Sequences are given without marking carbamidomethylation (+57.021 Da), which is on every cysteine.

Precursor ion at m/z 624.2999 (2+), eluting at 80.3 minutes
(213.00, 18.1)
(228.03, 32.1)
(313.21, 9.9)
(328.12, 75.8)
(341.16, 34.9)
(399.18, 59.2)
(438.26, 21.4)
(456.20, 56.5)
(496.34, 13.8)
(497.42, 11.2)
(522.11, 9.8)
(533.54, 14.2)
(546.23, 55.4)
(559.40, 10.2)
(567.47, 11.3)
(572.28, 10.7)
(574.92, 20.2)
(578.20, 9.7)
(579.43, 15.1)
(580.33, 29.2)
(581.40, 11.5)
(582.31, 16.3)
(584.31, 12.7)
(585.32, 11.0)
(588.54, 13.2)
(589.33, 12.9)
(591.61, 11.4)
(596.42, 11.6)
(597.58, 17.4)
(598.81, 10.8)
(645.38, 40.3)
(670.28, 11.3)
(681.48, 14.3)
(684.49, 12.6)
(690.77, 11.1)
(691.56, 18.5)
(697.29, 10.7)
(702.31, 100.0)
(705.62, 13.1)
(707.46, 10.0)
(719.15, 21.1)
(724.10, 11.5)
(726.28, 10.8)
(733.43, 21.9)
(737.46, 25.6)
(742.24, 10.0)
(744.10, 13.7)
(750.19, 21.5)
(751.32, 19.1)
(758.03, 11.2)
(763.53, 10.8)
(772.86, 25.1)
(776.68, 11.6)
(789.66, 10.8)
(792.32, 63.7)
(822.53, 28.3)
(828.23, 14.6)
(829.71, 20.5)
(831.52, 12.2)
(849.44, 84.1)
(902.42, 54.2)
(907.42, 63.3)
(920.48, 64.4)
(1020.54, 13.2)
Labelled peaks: {"y3": 328.12, "y4": 399.18, "y5": 546.23, "y6": 645.38, "y7": 792.32, "y8": 907.42, "y9": 1020.54, "b2": 228.03, "b3": 341.16, "b4": 456.20, "b6": 702.31, "b7": 849.44, "b8": 920.48, "b4-H2O": 438.26, "b8-H2O": 902.42, "a3": 313.21}
Ranking: {"(fo)-QALDFVFAPDP": "highly likely, 90%"}
Calculated mass: 1246.5870 Da | Mass error: -1.4 ppm | Intensity explained: 54% | Backbone bonds with an ion: 7 of 10 | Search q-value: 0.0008 | Neutral mass: 1246.585 Da | Order not fixed by the main ion series: Q1-A2, P9-P11

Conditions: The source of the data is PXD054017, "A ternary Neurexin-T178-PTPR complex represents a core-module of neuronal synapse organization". Organisms in this study: Mus musculus and Rattus norvegicus. Sample details: material: brain membrane fraction; treatment: affinity purification with anti-GBRG2; method: Orbitrap Elite, CID top10. Digestion enzyme: trypsin. The experiment used CID for fragmentation. MS2 resolution: low (0.5 m/z tolerance).